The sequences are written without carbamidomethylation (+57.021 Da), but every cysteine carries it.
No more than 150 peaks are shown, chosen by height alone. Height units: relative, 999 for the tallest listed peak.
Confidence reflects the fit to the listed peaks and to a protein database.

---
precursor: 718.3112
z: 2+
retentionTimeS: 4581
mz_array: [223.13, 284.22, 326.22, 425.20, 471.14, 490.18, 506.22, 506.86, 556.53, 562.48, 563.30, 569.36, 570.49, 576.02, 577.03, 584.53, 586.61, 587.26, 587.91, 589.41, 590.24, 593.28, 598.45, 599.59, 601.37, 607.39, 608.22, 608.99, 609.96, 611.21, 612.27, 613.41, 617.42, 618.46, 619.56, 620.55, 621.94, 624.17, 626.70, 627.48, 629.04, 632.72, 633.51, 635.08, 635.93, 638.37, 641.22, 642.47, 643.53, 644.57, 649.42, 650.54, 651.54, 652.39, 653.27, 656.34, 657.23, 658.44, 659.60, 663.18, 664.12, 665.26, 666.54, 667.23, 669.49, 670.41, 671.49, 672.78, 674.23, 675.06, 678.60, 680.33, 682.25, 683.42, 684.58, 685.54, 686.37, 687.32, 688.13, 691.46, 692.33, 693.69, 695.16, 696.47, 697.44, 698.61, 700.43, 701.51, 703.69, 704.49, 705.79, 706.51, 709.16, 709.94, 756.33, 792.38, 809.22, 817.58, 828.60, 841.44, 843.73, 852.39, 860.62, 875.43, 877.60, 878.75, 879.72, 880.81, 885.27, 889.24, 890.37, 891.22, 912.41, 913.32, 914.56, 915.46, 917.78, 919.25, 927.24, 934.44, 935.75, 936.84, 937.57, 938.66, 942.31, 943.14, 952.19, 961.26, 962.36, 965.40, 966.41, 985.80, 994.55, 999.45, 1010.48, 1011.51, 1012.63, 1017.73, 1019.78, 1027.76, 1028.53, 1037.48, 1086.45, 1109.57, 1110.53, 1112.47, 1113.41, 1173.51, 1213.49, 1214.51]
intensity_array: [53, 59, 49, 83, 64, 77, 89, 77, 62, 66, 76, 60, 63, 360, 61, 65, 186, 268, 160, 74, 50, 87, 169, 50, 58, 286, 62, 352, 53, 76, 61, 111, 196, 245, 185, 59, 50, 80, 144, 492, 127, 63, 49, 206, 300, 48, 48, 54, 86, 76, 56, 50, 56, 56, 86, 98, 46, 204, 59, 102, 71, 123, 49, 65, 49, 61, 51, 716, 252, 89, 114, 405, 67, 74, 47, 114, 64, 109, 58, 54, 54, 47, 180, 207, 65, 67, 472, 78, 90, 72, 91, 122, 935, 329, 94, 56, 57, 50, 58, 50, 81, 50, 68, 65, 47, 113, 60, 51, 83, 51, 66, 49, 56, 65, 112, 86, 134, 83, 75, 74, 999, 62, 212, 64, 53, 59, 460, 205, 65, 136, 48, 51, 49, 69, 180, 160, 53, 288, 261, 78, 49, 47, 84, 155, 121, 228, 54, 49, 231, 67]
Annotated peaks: 223.13 (y2 +GF), 471.14 (y4 +FT), 627.48 (y5 +R), 756.33 (y6 +E), 885.27 (y7 +E), 999.45 (y8 +N), 1086.45 (y9 +S), 617.42 (y10++ +F), 680.33 (b6), 809.22 (b7 +E), 965.40 (b8 +R), 1112.47 (b9 +F), 1213.49 (b10 +T), 635.93 (b11++ +G), 663.18 (b6-NH3), 792.38 (b7-NH3), 709.16 (prec-H2O++), 966.41 (b8 isotope), 1113.41 (b9 isotope), 1214.51 (b10 isotope)
Rank 1: SDFSNEERFTGF (prob. 99%)
Calculated monoisotopic mass: 1434.6052 Da; Share of listed intensity explained: 20%; Backbone bonds with an ion: 10 of 11; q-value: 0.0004; Precursor neutral mass: 1434.608 Da; Peptide ends: one end was not made by the enzyme

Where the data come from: Sample organism: Homo sapiens. Experimental condition: method: Orbitrap Fusion Lumos, chymotrypsin digest, CID. Digestion was done with chymotrypsin. Precursor fragmentation: CID. Fragment m/z values are accurate only to about 0.5.